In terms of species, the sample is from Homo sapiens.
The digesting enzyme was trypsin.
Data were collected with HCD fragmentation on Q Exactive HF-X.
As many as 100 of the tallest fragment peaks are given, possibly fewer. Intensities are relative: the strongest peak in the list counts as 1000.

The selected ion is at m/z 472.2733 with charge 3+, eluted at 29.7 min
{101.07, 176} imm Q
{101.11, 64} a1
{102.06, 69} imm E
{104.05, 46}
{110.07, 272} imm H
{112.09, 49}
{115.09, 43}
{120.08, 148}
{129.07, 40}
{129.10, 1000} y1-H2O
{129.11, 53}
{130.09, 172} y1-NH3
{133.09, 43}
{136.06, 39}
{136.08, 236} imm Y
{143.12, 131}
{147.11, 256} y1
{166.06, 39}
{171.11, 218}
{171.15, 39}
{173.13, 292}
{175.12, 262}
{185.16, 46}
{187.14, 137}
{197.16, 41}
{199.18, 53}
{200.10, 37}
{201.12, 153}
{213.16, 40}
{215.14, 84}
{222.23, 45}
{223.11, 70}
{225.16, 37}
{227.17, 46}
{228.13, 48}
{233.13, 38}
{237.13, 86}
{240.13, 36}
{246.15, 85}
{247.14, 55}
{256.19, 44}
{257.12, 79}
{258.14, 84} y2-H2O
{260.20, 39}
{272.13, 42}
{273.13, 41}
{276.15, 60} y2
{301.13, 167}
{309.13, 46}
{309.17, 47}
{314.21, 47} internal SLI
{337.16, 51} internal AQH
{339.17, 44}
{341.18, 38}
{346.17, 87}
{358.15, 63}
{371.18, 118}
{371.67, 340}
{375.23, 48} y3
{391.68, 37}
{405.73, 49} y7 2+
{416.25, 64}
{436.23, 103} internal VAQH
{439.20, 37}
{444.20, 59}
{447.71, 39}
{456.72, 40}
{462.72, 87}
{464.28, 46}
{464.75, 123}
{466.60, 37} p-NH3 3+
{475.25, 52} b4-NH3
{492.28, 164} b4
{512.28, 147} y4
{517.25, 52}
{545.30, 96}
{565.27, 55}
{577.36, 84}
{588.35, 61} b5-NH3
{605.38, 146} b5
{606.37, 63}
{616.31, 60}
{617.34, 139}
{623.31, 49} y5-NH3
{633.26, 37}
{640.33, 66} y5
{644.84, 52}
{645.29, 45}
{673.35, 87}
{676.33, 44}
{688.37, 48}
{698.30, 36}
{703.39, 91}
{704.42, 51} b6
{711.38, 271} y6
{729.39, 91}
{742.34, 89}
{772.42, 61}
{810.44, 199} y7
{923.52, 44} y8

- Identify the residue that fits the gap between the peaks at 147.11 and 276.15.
  The separation is 129.04, consistent with glutamate (E) at residue mass 129.04.

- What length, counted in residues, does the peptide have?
  12 amino acid residues.

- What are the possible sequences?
  * KYSLIVAQHVEK, 0.99